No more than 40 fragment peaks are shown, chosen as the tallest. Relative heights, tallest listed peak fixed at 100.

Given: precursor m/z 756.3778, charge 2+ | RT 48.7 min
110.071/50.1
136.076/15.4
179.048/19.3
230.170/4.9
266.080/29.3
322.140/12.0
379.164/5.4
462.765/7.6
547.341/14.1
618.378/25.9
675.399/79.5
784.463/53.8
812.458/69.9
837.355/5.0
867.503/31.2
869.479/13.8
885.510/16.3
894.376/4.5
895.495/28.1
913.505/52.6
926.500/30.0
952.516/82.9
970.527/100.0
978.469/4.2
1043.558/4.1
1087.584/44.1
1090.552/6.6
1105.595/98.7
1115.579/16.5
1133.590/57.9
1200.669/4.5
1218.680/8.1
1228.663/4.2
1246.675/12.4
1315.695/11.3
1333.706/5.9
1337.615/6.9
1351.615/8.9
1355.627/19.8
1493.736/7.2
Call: [+304.2071]-ELAGHTGYLSC[+57.0215] [firm, 99%]
Mods: a TMTpro tag on the N-terminus and carbamidomethylation on C11 | Formula: C59[13C]7H103N15[15N]2O21S | Calculated mass: 1510.7411 Da | Mass error: -0.0 ppm | Share of listed intensity explained: 82% | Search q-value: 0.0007 | Measured neutral mass: 1510.741 Da | Order taken from the database: E1-L2
Assigned peaks:
H immonium	110.07
Y immonium	136.08
y1	179.05
y2	266.08
int TGY	322.14
y3	379.16
b2	547.34
b3	618.38
b4	675.40
a5	784.46
b5	812.46
y7	837.36
a6	885.51
y8	894.38
b6-H2O	895.50
b6	913.51
b7-H2O	952.52
b7	970.53
a8	1105.60
b8-H2O	1115.58
b8	1133.59
a9	1218.68
b9-H2O	1228.66
b9	1246.68
b10-H2O	1315.70
b10	1333.71

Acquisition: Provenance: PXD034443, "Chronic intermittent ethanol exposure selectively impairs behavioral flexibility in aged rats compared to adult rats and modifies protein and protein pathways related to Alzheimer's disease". Taxon: Rattus norvegicus. Experimental condition: material: hippocampus; time: young adult (8 weeks old at start); tmt mix: ethanol gavage and water gavage rats; fraction: 20. enzyme=trypsin. The instrument was Q Exactive HF.